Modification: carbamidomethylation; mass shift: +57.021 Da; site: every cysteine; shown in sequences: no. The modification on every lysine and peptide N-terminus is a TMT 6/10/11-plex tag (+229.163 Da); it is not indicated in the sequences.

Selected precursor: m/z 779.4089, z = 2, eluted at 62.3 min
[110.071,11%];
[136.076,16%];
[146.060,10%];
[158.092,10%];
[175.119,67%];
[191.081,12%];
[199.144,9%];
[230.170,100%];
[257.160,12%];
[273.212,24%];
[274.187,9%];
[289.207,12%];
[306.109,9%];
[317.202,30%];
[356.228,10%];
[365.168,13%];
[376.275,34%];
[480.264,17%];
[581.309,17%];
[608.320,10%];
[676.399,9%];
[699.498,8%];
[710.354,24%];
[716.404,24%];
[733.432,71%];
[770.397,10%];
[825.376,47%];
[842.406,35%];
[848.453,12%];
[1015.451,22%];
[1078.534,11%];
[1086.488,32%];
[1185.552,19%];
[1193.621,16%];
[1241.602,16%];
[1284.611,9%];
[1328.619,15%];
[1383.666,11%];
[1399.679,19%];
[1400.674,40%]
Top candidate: SYTEDW(kyn)AVVVR, probability 0.90
Molecular formula: C67[13C]4H109N16[15N]O22
Precursor mass error: -0.3 ppm
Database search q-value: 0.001
From protein: Dedicator of cytokinesis protein 7 (Dock7, Q8R1A4)
Organism: Mus musculus
Measured neutral mass: 1556.803 Da
Residues whose order the peaks leave open: none
Ions assigned: 175.119 (y(1)), 274.187 (y(2)), 733.432 (y(6)), 848.453 (y(7)), 1078.534 (y(9)), 1241.602 (y(10)), 317.202 (b(1)), 480.264 (b(2)), 581.309 (b(3)), 710.354 (b(4)), 825.376 (b(5)), 1015.451 (b(6)), 1086.488 (b(7)), 1185.552 (b(8)), 1284.611 (b(9)), 1383.666 (b(10)), 158.092 (y(1)-NH3), 257.160 (y(2)-NH3), 356.228 (y(3)-NH3), 716.404 (y(6)-NH3), 289.207 (a(1)), 770.397 (parent-H2O(2+)), 199.144 (VV internal), 306.109 (DW(kyn) internal), 136.076 (immonium Y), 230.170 (tag ion)

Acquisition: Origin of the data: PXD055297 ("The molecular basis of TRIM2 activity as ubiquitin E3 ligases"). Organisms in this study: Homo sapiens and Mus musculus. Experimental condition: method: TMT isobaric labelling, high pH reversed-phase fractionation, nanoLC-MS/MS DDA; fraction: fraction 10. The peptides result from digestion with trypsin. Fragmentation = HCD.